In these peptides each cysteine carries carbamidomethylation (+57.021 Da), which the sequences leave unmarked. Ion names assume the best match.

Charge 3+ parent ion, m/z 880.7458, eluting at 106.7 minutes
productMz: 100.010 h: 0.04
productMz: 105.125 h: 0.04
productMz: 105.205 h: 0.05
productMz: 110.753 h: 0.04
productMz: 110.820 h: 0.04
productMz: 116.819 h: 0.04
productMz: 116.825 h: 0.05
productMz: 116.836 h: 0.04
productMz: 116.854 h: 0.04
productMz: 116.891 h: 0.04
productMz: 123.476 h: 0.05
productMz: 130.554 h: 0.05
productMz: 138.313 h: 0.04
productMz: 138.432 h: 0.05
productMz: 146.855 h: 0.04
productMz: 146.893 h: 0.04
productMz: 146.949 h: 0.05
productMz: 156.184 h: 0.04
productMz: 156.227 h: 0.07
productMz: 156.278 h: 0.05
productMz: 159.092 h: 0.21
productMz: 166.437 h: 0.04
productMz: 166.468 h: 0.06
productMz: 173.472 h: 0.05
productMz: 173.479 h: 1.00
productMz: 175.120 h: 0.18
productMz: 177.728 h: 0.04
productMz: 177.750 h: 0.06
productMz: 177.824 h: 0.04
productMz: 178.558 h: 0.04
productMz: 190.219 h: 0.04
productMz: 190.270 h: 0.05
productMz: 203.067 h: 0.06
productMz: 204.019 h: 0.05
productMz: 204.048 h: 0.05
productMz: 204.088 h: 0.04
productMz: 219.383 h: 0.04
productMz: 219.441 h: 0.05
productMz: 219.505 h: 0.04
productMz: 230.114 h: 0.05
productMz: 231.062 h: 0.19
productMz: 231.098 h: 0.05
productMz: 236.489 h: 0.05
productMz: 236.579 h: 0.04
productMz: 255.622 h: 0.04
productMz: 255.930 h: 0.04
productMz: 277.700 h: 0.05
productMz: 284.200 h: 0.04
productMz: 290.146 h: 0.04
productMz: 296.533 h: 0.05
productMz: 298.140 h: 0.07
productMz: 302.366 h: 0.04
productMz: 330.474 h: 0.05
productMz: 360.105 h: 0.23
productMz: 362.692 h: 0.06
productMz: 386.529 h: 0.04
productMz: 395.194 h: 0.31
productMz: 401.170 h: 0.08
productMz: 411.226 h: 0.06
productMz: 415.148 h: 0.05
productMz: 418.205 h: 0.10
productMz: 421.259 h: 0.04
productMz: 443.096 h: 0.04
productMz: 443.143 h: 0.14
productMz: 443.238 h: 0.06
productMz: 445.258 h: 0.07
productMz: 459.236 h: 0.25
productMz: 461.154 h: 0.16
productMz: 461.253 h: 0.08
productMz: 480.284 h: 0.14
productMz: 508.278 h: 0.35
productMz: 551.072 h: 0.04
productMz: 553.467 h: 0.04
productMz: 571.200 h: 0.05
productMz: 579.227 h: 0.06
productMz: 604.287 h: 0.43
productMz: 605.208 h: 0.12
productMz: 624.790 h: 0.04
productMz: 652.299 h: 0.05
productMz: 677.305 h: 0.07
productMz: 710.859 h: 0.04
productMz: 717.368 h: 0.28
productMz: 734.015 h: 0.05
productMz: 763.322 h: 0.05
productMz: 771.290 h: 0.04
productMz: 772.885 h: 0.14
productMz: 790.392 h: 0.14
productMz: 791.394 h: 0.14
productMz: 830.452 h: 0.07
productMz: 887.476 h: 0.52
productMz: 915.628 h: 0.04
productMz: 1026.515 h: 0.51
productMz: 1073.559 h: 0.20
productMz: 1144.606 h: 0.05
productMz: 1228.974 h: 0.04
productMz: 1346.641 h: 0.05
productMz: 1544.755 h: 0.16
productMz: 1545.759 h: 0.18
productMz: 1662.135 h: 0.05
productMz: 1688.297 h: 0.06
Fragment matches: y1+ +R = 175.120; y2+ +D = 290.146; y3+ +Q = 418.205; y4+ +W = 604.287; y5+ +I = 717.368; y6+ +L = 830.452; y7+ +G = 887.476; y8+ +W = 1073.559; y9+ +A = 1144.606; y11+ +SD = 1346.641; y13+ +PT = 1544.755; y13++ = 772.885; y18++ = 1026.515; b2+ +DD = 231.062; b3+ +E = 360.105; b4+ +T = 461.154; b4-H2O+ = 443.143; b5-H2O+ = 571.200; a2+ = 203.067; int GLI = 284.200; int PAE = 298.140; int PPAE = 395.194; int PTSD = 401.170; int PAEI = 411.226; int PPAEI = 508.278; immonium W = 159.092; y13+ isotope = 1545.759
ID: DDETQPPAEIPTSDAWGLIWQDR
Est. probability: 99%
Close rivals: none close
Formula: C116H170N30O41 | Calculated mass: 2639.2140 Da | Error: +0.6 ppm | Matched intensity: 50% | Bond coverage: 15 of 22 | Protein: Mechanosensitive ion channel family protein (DVU_1544, Q72BU0) | Position in protein: 40-62 | Neutral mass: 2639.216 Da | Cleavage: one end was not made by the enzyme

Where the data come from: Origin (species): Nitratidesulfovibrio vulgaris str. Hildenborough. Cell pellets freeze-thaw lysed, deoxycholate, DTT/IAA, in-solution trypsin digestion, BSA spike, C18 ziptip desalting; nanoLC C18 120-min gradient, Orbitrap Fusion positive mode, CID MS2 in ion trap, label-free. Sample details: strain: Hildenborough DSM 644; material: whole cell pellet; treatment: no sulfamethoxazole; dose: 0 µM; medium: hydrogen, acetate, sulfate; time: day 31, late stationary phase; extract: tryptic digest of crude extract. The sample was digested using trypsin. For these measurements the instrument was Orbitrap Fusion and fragmentation was done by HCD.